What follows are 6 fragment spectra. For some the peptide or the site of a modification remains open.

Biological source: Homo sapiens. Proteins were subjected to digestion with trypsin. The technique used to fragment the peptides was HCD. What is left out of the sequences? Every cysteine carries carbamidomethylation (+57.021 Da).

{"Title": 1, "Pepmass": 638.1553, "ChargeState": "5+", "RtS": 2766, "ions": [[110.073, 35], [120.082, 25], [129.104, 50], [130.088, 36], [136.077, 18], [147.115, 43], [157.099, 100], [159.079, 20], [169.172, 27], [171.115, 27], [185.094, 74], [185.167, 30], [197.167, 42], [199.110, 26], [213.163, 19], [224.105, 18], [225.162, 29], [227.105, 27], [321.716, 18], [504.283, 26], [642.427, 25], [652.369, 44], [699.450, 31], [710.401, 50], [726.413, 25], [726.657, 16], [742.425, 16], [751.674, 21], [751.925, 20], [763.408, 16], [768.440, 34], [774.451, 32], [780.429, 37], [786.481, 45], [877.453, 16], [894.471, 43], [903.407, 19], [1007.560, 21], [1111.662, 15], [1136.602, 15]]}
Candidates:
1) SPTGSGVTARIALQYHKGLLELNQMRAFK (highly likely, 90%)
Mods: none; Bonds covered: 9 of 28; From protein: Trans-3-hydroxy-L-proline dehydratase (L3HYPDH, Q96EM0); Order not shown by the fragments: S1-P2, T3-H16, G18-L20, M25-F28
Annotation: 147.115 = y1+ | 652.369 = y5+ | 780.429 = y6+ | 894.471 = y7+ | 1007.560 = y8+ | 504.283 = y8++ | 1136.602 = y9+ | 710.401 = y12++ | 774.451 = y13++ | 185.094 = b2+ | 129.104 = y1-H2O+ | 130.088 = y1-NH3+ | 763.408 = y6-NH3+ | 877.453 = y7-NH3+ | 157.099 = a2+ | 159.079 = TG internal | 171.115 = GL internal | 199.110 = PT internal | 110.073 = immonium H | 120.082 = immonium F | 136.077 = immonium Y

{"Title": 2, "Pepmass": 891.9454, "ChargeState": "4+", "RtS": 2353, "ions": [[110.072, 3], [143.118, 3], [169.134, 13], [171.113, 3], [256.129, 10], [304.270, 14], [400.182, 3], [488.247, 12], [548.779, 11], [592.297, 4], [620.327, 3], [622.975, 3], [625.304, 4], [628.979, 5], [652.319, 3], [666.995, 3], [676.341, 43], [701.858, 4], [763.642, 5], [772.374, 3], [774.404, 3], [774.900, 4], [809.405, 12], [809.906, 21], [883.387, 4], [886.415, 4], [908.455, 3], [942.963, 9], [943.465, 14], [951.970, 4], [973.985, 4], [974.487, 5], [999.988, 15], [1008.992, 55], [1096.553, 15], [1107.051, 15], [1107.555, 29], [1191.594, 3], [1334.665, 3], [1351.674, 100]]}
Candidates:
1) GITAAFKPTSQHYTNPTSNPVPASPINFHPESR selected as M+1 (more likely than not, 70%)
2) GITAAFKPTSQHYTNPTSN[+0.9840]PVPASPINFHPESR (less likely, 20%)
From protein: Zinc finger protein 280D (ZNF280D, Q6N043)
Annotation (top candidate): 488.247 = y4+ | 625.304 = y5+ | 772.374 = y6+ | 886.415 = y7+ | 1096.553 = y9+ | 548.779 = y9++ | 592.297 = y10++ | 1351.674 = y12+ | 676.341 = y12++ | 774.404 = y14++ | 973.985 = y18++ | 171.113 = b2+ | 620.327 = b12++ | 701.858 = b13++ | 809.405 = b15++ | 908.455 = b17++ | 951.970 = b18++ | 1008.992 = b19++ | 1107.051 = b21++ | 942.963 = b18-H2O++ | 943.465 = b18-NH3++ | 999.988 = b19-H2O++ | 143.118 = a2+ | 256.129 = PAS internal | 400.182 = NPTS internal | 110.072 = immonium H | 774.900 = y14++ 13C | 809.906 = b15++ 13C | 974.487 = y18++ 13C | 1107.555 = b21++ 13C

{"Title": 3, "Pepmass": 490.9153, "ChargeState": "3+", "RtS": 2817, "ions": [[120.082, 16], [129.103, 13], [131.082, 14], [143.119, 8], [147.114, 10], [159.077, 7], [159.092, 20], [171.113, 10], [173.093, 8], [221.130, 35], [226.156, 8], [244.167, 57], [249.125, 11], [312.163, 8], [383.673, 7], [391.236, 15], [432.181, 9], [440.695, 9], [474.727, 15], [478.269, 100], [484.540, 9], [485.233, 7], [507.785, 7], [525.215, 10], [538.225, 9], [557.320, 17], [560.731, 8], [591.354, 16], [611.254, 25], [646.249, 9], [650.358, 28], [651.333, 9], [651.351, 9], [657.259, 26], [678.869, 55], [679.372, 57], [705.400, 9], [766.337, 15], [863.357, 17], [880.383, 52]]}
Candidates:
1) N[+0.9840]GIHDLDNISFPK (almost certain, 99%)
Mods: deamidation on N1; Bonds covered: 7 of 12; From protein: Proteasome subunit beta type-2 (PSMB2, P49721); Order not shown by the fragments: N1-D5, L6-D7
Annotation: 147.114 = y1+ | 244.167 = y2+ | 391.236 = y3+ | 478.269 = y4+ | 591.354 = y5+ | 705.400 = y6+ | 538.225 = b5+ | 766.337 = b7+ | 383.673 = b7++ | 880.383 = b8+ | 440.695 = b8++ | 129.103 = y1-H2O+ | 226.156 = y2-H2O+ | 863.357 = b8-NH3+ | 432.181 = b8-NH3++ | 485.233 = prec-NH3+++ | 143.119 = GI-CO internal | 171.113 = GI internal | 120.082 = immonium F

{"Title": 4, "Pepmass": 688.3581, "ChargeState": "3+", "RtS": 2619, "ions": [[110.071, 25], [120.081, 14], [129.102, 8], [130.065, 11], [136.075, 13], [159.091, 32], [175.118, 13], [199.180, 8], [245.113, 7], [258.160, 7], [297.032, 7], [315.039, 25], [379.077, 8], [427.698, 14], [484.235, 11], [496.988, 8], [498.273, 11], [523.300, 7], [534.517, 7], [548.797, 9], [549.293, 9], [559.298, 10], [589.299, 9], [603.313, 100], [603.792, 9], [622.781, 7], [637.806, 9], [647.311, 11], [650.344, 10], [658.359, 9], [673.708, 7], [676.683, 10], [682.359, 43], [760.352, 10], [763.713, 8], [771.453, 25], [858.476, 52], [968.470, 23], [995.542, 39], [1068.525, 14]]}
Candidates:
1) DRFPHSNLTHSLSLPWR (highly likely, 90%)
Mods: none; Bonds covered: 7 of 16; From protein: Tektin-3 (TEKT3, Q9BXF9); Order not shown by the fragments: D1-N7, S13-W16
Annotation: 175.118 = y1+ | 658.359 = y5+ | 771.453 = y6+ | 858.476 = y7+ | 995.542 = y8+ | 498.273 = y8++ | 548.797 = y9++ | 427.698 = b7++ | 484.235 = b8++ | 1068.525 = b9+ | 637.806 = b11-H2O++ | 682.359 = prec-H2O+++ | 110.071 = immonium H | 120.081 = immonium F | 159.091 = immonium W

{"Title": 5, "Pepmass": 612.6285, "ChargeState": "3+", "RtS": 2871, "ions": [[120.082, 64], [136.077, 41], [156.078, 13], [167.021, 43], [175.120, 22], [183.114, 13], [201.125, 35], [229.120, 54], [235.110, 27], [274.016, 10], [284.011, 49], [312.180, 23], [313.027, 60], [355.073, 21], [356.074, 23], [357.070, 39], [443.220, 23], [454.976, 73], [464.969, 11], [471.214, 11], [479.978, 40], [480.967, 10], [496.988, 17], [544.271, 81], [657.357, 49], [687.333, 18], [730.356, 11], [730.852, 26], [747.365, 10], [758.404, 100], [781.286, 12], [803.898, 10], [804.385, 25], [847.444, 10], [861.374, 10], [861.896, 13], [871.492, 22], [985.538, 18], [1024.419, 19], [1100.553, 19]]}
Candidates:
1) IDFSGSQ[+0.9840]DNLTITMHR (almost certain, 98%)
Mods: deamidation on Q7; Bonds covered: 13 of 15; From protein: T-cell antigen CD7 (CD7, P09564); Order not shown by the fragments: G5-Q7
Annotation: 175.120 = y1+ | 312.180 = y2+ | 443.220 = y3+ | 544.271 = y4+ | 657.357 = y5+ | 758.404 = y6+ | 871.492 = y7+ | 985.538 = y8+ | 1100.553 = y9+ | 687.333 = y12++ | 730.852 = y13++ | 804.385 = y14++ | 861.896 = y15++ | 229.120 = b2+ | 201.125 = a2+ | 235.110 = FS internal | 120.082 = immonium F

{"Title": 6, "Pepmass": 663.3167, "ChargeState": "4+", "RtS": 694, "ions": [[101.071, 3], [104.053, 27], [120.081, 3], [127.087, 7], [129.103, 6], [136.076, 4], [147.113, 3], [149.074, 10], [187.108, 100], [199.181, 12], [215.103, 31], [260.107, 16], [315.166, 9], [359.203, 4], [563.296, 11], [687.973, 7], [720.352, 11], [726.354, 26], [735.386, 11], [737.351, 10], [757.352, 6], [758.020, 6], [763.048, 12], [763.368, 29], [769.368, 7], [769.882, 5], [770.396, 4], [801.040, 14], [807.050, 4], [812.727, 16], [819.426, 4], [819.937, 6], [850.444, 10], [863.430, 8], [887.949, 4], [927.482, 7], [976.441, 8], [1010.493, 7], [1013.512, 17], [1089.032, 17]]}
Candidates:
1) DVMQGTDEHVVCKVQHPN[+0.9840]GNKEK (about even, 60%)
2) DVMQGTDEHVVCKVQHPNGN[+0.9840]KEK (less likely, 20%)
3) DVMQGTDEHVVCKVQ[+0.9840]HPNGNKEK (less likely, 10%)
Same sequence; the site is what is uncertain.
From protein: Immunoglobulin heavy constant mu (IGHM, P01871)
Annotation (top candidate): 147.113 = y1+ | 720.352 = y12++ | 769.882 = y13++ | 819.426 = y14++ | 887.949 = y15++ | 1089.032 = y19++ | 726.354 = y19+++ | 812.727 = y21+++ | 215.103 = b2+ | 129.103 = y1-H2O+ | 187.108 = a2+ | 260.107 = MQ internal | 101.071 = immonium Q | 104.053 = immonium M